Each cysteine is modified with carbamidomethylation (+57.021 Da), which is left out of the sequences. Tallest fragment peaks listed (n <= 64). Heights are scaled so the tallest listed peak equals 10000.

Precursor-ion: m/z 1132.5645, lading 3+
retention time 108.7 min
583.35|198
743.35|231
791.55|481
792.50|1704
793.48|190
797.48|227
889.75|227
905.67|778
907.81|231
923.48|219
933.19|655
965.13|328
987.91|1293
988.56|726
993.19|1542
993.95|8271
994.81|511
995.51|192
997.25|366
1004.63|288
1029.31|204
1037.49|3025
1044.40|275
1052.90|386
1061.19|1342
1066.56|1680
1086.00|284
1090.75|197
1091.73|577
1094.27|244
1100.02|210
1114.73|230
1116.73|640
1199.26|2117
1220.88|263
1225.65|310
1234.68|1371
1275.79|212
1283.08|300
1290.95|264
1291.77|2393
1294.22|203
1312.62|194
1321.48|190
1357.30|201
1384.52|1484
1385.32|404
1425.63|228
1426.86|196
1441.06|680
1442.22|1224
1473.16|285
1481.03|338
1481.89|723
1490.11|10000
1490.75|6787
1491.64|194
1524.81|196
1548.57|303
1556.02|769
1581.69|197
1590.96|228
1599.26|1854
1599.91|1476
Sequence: VVSMPNWNAFEQQSEEYK[Label:13C(6)15N(2)]ESVIPSSVTK[Label:13C(6)15N(2)]R[Label:13C(6)15N(4)]
Probability correct: 99%
PTMs: a heavy SILAC label on K18, a heavy SILAC label on K28 and a heavy SILAC label on R29
Molecular formula: C130[13C]18H229N31[15N]8O49S
Precursor error: +0.1 ppm
Share of listed intensity explained: 63%
Backbone bonds with an ion: 16 of 28
From protein: Transketolase (tkt, P66962)
Species: Staphylococcus aureus
Stretches of unproven order: P5-N6, F10-E11, E15-K18, P23-R29
Annotated peaks:
583.35|198 = unknown
743.35|231 = unknown
791.55|481 = unknown
792.50|1704 = y7
793.48|190 = y7+i
797.48|227 = b7-17
889.75|227 = y15^2
905.67|778 = y8
907.81|231 = unknown
923.48|219 = unknown
933.19|655 = y16^2
965.13|328 = unknown
987.91|1293 = unknown
988.56|726 = unknown
993.19|1542 = unknown
993.95|8271 = y25^3
994.81|511 = unknown
995.51|192 = unknown
997.25|366 = y17^2
1004.63|288 = y9
1029.31|204 = unknown
1037.49|3025 = y26^3
1044.40|275 = unknown
1052.90|386 = unknown
1061.19|1342 = y18^2
1066.56|1680 = y27^3
1086.00|284 = unknown
1090.75|197 = unknown
1091.73|577 = y10
1094.27|244 = unknown
1100.02|210 = unknown
1114.73|230 = unknown
1116.73|640 = unknown
1199.26|2117 = y20^2
1220.88|263 = y11
1225.65|310 = unknown
1234.68|1371 = y21^2
1275.79|212 = b11
1283.08|300 = unknown
1290.95|264 = unknown
1291.77|2393 = y22^2
1294.22|203 = unknown
1312.62|194 = unknown
1321.48|190 = unknown
1357.30|201 = unknown
1384.52|1484 = y23^2
1385.32|404 = unknown
1425.63|228 = unknown
1426.86|196 = unknown
1441.06|680 = unknown
1442.22|1224 = unknown
1473.16|285 = unknown
1481.03|338 = unknown
1481.89|723 = unknown
1490.11|10000 = y25^2
1490.75|6787 = unknown
1491.64|194 = unknown
1524.81|196 = unknown
1548.57|303 = unknown
1556.02|769 = y26^2
1581.69|197 = unknown
1590.96|228 = unknown
1599.26|1854 = y27^2
1599.91|1476 = unknown

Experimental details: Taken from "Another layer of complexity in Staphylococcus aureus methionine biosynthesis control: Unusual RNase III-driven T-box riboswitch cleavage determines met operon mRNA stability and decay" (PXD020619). The biological source of the sample is Staphylococcus aureus subsp. aureus str. Newman. Cleavage enzyme: trypsin. Fragmentation method: CID. Fragment tolerance: 0.5 m/z.